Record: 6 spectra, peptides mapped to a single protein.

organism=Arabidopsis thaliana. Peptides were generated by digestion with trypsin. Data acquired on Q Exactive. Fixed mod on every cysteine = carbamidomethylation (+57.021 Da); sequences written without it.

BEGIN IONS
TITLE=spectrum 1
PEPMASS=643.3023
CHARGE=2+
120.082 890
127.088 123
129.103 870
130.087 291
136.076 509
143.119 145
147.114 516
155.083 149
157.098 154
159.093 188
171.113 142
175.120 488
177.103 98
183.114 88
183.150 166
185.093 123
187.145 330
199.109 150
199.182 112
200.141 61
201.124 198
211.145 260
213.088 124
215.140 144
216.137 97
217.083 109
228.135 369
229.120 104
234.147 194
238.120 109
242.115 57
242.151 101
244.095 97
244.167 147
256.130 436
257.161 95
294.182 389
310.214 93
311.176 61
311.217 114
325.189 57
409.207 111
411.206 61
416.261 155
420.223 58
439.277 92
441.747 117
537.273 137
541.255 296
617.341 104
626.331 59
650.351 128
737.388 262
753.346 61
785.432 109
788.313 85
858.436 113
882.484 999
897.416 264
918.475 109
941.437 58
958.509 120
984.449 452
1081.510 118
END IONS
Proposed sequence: FGPSCSIQDFK, almost certain
Matched peaks:
imm F: 120.082
y1-H2O: 129.103
y1-NH3: 130.087
y1: 147.114
a2: 177.103
internal GPS: 242.115
y2: 294.182
y3: 409.207
y4: 537.273
y9++: 541.255
y5: 650.351
y6: 737.388
y7: 897.416
y8: 984.449
y9: 1081.510

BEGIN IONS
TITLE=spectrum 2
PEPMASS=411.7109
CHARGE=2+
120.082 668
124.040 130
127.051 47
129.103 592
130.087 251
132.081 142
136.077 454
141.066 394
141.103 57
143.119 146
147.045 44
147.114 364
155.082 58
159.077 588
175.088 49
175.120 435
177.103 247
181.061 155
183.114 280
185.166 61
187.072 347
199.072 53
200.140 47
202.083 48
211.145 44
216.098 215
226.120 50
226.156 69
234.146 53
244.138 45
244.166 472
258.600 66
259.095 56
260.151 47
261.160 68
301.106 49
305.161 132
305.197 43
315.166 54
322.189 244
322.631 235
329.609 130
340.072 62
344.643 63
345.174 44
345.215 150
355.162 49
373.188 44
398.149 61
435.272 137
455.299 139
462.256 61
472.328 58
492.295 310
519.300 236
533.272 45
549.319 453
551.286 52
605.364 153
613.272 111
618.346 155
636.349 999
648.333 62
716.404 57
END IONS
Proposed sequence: GESGGLFR, almost certain
Matched peaks:
imm F: 120.082
a2: 159.077
y1: 175.120
b2: 187.072
internal SGG: 202.083
y2-NH3: 305.161
internal SGGL: 315.166
y2: 322.189
y3: 435.272
y4: 492.295
y5: 549.319
y6: 636.349

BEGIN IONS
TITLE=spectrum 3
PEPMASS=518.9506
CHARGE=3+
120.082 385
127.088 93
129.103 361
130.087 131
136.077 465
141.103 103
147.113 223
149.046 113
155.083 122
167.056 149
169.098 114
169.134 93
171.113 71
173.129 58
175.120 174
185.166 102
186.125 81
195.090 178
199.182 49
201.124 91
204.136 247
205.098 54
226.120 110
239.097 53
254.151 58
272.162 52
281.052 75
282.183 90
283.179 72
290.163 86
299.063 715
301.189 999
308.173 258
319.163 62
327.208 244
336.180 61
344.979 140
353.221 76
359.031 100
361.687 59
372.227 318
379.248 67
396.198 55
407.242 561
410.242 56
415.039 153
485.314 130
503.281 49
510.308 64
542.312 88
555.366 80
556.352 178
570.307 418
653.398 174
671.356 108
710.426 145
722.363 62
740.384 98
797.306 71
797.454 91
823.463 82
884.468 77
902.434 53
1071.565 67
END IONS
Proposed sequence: HGIVYTSSGPALAPGK, almost certain
Matched peaks:
internal GP-CO: 127.088
y1-H2O: 129.103
y1-NH3: 130.087
imm Y: 136.077
internal PA-CO: 141.103
y1: 147.113
internal GP: 155.083
internal PA: 169.098
internal GI: 171.113
y2-H2O: 186.125
b2: 195.090
y2: 204.136
internal GPA: 226.120
internal PAL: 282.183
y3-H2O: 283.179
b3-H2O: 290.163
y3: 301.189
b3: 308.173
y7++: 327.208
b6++: 336.180
internal PALA: 353.221
y4: 372.227
a4: 379.248
b4: 407.242
y5: 485.314
a5: 542.312
y6: 556.352
b5: 570.307
y7: 653.398
b6: 671.356
y8: 710.426
b7-H2O: 740.384
y9: 797.454
b9: 902.434

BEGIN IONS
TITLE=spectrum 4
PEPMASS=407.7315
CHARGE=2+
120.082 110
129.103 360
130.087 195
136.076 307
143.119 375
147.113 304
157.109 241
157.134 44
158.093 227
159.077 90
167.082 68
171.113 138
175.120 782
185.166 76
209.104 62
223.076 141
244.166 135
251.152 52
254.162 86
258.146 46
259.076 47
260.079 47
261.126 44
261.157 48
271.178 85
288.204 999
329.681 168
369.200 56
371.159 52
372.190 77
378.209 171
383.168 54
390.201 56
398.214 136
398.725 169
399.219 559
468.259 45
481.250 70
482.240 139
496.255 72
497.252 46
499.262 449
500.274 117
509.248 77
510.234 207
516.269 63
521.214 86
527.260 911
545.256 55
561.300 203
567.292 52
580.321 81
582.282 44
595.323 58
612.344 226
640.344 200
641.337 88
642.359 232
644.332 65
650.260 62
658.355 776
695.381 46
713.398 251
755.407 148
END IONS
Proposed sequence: RPGSEIR, highly likely
Matched peaks:
y1-H2O: 157.109
y1-NH3: 158.093
y1: 175.120
b2: 254.162
y2-NH3: 271.178
y2: 288.204
y6++: 329.681
internal PGSE: 371.159
b4: 398.214
parent-H2O++: 398.725
parent-NH3++: 399.219
a5: 499.262
b5-H2O: 509.248
b5-NH3: 510.234
b5: 527.260
y5: 561.300
b6: 640.344
y6: 658.355

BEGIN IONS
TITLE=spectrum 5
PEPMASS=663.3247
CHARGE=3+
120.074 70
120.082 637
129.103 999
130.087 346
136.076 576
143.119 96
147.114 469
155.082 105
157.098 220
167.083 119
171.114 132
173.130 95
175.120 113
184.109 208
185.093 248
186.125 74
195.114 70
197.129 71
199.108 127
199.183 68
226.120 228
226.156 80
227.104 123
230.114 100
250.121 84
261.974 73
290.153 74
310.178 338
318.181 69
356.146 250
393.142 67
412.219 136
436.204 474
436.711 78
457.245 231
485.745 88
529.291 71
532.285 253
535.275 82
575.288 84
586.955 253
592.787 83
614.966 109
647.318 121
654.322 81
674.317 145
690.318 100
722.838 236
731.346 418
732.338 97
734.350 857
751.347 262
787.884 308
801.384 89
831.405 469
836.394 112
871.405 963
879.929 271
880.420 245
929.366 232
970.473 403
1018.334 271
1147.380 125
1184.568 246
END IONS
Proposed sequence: AGTPSLNYDVVHSDNVGSR, almost certain
Matched peaks:
internal VG-CO: 129.103
imm Y: 136.076
internal VG: 157.098
internal PS-H2O: 167.083
internal TP-CO: 171.114
y1: 175.120
internal PS: 185.093
internal TP: 199.108
b3: 230.114
internal NYD: 393.142
internal PSLN: 412.219
y8++: 436.204
y9++: 485.745
y5: 532.285
y10++: 535.275
internal PSLNY: 575.288
y16+++: 586.955
y11++: 592.787
y6: 647.318
y12++: 674.317
y13-NH3++: 722.838
y13++: 731.346
y7: 734.350
y14++: 787.884
y15++: 831.405
y8: 871.405
y16++: 879.929
y9: 970.473
y11: 1184.568

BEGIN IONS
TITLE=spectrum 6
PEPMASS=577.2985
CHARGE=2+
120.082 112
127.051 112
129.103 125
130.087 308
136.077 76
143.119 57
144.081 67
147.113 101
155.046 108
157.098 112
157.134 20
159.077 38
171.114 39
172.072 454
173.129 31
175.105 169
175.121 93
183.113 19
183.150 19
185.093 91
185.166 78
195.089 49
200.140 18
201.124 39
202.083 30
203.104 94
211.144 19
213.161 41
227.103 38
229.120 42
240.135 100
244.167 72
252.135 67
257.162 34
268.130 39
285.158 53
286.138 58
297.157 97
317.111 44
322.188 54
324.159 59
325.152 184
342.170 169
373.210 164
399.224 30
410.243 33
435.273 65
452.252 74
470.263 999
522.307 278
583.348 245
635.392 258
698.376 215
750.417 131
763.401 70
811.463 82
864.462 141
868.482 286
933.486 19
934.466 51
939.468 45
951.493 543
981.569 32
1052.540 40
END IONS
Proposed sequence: TTSNDLSLFR, almost certain
Matched peaks:
imm F: 120.082
a2: 175.105
y1: 175.121
b2-H2O: 185.093
b2: 203.104
internal SND: 317.111
y2: 322.188
y3: 435.273
y4: 522.307
y5: 635.392
y6: 750.417
y7: 864.462
y8-H2O: 933.486
y8-NH3: 934.466
y8: 951.493
y9: 1052.540

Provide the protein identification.
(thale cress) hypothetical protein (At1g21670, A0A178WNC1).

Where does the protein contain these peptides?
AGTPSLNYDVVHSDNVGSR (109-127), RPGSEIR (321-327), TTSNDLSLFR (388-397), HGIVYTSSGPALAPGK (448-463), GESGGLFR (524-531), FGPSCSIQDFK (668-678).

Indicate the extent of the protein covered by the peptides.
Covered residues: 71/703 (10%).